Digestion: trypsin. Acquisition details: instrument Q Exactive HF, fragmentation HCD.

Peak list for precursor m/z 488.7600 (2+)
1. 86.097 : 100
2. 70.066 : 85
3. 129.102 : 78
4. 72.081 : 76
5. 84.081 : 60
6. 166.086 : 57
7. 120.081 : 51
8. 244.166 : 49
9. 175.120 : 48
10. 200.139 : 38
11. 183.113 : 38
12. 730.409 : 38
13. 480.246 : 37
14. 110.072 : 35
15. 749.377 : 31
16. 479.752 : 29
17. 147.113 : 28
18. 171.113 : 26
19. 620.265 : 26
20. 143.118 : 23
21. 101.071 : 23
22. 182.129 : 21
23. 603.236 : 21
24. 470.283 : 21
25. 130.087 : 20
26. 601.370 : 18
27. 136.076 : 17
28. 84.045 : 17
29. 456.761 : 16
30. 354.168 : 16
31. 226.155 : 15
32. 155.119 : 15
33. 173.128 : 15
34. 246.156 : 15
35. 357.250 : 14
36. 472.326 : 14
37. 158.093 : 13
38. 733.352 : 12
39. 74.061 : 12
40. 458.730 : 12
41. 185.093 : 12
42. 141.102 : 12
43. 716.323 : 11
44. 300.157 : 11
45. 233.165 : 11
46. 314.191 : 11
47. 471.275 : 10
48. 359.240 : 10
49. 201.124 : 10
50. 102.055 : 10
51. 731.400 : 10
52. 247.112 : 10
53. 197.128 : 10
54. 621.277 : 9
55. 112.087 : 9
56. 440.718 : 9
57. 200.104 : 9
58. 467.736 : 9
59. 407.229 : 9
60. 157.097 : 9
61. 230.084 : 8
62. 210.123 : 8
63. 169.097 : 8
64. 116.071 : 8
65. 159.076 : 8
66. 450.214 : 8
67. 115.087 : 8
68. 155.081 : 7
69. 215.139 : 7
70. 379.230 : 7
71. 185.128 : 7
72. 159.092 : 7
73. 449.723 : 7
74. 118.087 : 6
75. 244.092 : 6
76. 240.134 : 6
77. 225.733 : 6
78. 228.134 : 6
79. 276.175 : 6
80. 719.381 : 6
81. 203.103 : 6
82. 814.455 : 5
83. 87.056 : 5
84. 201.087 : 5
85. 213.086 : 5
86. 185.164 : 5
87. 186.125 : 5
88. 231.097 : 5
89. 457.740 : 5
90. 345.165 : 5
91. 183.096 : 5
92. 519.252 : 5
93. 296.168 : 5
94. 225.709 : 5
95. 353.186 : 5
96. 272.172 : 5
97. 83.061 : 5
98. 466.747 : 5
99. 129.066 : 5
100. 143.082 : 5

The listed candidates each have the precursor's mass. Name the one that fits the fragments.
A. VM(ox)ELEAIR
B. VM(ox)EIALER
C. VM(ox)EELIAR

Option C. Matched b and y fragment ions: 5 for A, 4 for B and 7 for C.

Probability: 99%
Assigned peaks: imm. L/I = 86.097 | imm. V = 72.081 | y1 = 175.120 | b2-64 = 183.113 | y6 = 730.409 | p-17^2+ = 480.246 | p-18^2+ = 479.752 | y5 = 601.370 | imm. E-18 = 84.045 | p-64^2+ = 456.761 | y2 = 246.156 | y4 = 472.326 | y1-17 = 158.093 | y3 = 359.240 | imm. E = 102.055 | b2 = 247.112 | imm. R-17 = 112.087